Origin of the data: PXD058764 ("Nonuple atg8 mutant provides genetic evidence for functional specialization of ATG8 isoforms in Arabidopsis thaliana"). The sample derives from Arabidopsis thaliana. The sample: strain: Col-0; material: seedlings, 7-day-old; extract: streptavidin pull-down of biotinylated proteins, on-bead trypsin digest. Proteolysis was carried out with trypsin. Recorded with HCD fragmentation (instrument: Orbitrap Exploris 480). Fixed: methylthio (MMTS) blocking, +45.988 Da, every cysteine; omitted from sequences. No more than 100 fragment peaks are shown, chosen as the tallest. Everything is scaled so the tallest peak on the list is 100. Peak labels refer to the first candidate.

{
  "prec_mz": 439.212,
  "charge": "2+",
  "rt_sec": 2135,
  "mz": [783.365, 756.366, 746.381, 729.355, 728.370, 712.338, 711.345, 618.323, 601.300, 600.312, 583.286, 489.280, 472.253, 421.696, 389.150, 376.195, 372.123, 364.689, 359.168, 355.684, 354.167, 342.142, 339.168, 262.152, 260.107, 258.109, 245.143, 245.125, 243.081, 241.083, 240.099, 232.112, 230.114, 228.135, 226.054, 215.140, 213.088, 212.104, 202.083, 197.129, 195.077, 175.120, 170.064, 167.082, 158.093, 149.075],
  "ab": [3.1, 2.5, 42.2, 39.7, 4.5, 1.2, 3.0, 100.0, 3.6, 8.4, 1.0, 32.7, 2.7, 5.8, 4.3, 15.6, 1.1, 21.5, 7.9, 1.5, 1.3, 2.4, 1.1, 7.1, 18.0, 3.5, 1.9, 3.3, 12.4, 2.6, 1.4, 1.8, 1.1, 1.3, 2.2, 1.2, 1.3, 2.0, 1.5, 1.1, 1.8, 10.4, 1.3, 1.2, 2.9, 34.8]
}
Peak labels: {"175.120": "y1 +R", "262.152": "y2 +S", "376.195": "y3 +N", "489.280": "y4 +L", "245.143": "y4^2", "618.323": "y5 +E", "746.381": "y6 +Q", "260.107": "b2 +MQ", "389.150": "b3 +E", "158.093": "y1-NH3", "245.125": "y2-NH3", "359.168": "y3-NH3", "472.253": "y4-NH3", "600.312": "y5-H2O", "601.300": "y5-NH3", "728.370": "y6-H2O", "729.355": "y6-NH3", "364.689": "y6-H2O^2", "243.081": "b2-NH3", "372.123": "b3-NH3", "232.112": "a2", "202.083": "internal-NS", "228.135": "internal-LN", "230.114": "internal-QE-CO", "240.099": "internal-QE-H2O", "258.109": "internal-QE"}
Candidates, best first:
#1 MQELNSR (prob. 99%)
Mods: none
Chemical formula: C34H60N12O13S
Monoisotopic mass: 876.4124 Da
Bonds covered: 6 of 6
Protein's organism: Homo sapiens
Precursor neutral mass: 876.409 Da
Cleavage: one end was not made by the enzyme
Residues the ladder does not order: none